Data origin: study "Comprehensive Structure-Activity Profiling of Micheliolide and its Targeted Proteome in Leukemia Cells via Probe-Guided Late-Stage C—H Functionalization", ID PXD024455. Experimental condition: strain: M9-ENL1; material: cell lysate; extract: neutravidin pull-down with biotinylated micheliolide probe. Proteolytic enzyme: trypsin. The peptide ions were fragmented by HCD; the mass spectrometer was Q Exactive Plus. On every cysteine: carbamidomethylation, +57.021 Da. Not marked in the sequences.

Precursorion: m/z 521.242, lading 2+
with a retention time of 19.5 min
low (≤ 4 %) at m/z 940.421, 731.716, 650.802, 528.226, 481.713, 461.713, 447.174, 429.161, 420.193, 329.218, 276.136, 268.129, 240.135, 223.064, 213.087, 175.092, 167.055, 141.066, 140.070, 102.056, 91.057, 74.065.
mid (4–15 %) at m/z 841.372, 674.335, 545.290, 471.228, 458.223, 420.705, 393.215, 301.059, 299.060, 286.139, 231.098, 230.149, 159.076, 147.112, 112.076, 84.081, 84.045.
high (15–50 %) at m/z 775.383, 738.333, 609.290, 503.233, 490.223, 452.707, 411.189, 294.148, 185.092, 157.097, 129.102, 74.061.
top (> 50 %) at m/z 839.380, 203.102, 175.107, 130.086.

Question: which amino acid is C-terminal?
Lysine, K.

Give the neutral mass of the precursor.
Applying (m/z − 1.00728) × 2 yields 1040.469 Da.

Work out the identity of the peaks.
{"147.112": "y1 +K", "294.148": "y2 +M[+15.9949]", "393.215": "y3 +V", "609.290": "y5 +SE", "738.333": "y6 +E", "839.380": "y7 +T", "420.193": "y7++", "940.421": "y8 +T", "203.102": "b2 +TT", "129.102": "y1-H2O", "130.086": "y1-NH3", "230.149": "y2-CH4SO", "276.136": "y2-H2O", "329.218": "y3-CH4SO", "545.290": "y5-CH4SO", "674.335": "y6-CH4SO", "775.383": "y7-CH4SO", "411.189": "y7-H2O++", "461.713": "y8-H2O++", "185.092": "b2-H2O", "286.139": "b3-H2O", "74.061": "a1", "175.107": "a2", "213.087": "internal-TE-H2O", "231.098": "internal-TE", "447.174": "internal-TESE", "84.045": "E-H2O immonium", "84.081": "K-NH3 immonium", "102.056": "E immonium"}

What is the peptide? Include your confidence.
TTTESEVM[+15.9949]K, high, 99%

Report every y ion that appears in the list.
y1, y2, y3, y5, y6, y7 and y8.